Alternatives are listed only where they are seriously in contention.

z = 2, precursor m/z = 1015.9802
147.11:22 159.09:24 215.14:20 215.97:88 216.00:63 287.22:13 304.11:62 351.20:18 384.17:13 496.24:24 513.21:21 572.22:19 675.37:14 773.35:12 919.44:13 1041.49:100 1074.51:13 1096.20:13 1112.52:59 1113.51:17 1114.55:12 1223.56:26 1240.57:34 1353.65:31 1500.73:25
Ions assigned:
  1041.49 y9
  1112.52 y10
  1240.57 y11
  1353.65 y12
  1223.56 y11-NH3
  1500.73 y13
  496.24 y4
  159.09 imm. W
  147.11 y1
  513.21 b5-H2O
  919.44 b8
  384.17 b4-H2O
  773.35 b7-H2O
Candidate: GGTWEFLQAPAFTEYGEK, 0.90
Modifications: none
Formula: C95H131N21O29
Monoisotopic mass: 2029.9422 Da
Error: +1.8 ppm
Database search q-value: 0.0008
Protein match: Sortilin-related receptor (SORL1, A0AAA9TD06)
Observed mass: 2029.946 Da

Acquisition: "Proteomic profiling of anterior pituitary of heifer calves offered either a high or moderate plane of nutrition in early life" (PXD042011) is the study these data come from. The sample material stems from Bos taurus. Sample conditions: material: anterior pituitary; time: 21 weeks of age. Digestion was done with trypsin. Instrument: Q Exactive HF; fragmentation: HCD.